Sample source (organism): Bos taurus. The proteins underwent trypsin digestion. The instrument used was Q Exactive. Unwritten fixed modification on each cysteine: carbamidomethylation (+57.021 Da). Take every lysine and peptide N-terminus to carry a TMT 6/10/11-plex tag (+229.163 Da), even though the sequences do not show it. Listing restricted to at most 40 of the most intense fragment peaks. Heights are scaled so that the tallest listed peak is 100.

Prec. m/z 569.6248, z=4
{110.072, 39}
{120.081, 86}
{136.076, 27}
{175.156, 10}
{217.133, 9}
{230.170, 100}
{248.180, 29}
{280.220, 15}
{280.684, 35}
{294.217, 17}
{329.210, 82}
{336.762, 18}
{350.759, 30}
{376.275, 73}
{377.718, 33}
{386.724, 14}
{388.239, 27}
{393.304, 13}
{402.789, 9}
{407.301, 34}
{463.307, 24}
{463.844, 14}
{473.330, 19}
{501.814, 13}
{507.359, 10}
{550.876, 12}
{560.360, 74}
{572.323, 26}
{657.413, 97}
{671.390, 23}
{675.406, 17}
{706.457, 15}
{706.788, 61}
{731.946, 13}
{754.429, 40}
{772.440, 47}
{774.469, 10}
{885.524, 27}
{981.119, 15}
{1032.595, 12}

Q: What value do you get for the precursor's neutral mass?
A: Computed: 2274.470 Da. Method: (m/z − 1.00728) × 4.

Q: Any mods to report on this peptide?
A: None.

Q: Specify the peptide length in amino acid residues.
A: 12 amino acid residues.

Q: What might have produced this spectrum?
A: KLLLSSLEEAKK
Est. probability: 0.99

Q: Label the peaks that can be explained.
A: 230.17 (tag ion) | 294.22 (b1^2) | 350.76 (b2^2) | 376.28 (y1) | 402.79 (y3^2) | 407.30 (b3^2) | 463.84 (b4^2) | 507.36 (b5^2) | 550.88 (b6^2) | 675.41 (y8^2) | 731.95 (y9^2)

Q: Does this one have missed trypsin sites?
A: Missed sites: 2, after K1 and K11.

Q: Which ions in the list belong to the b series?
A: b1, b2, b3, b4, b5 and b6.

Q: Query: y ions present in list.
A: y1, y3, y8 and y9.

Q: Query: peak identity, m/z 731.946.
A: The peak at m/z 731.946 comes from y9^2, that is, the last 9 residues (LSSLEEAKK), charge 2+.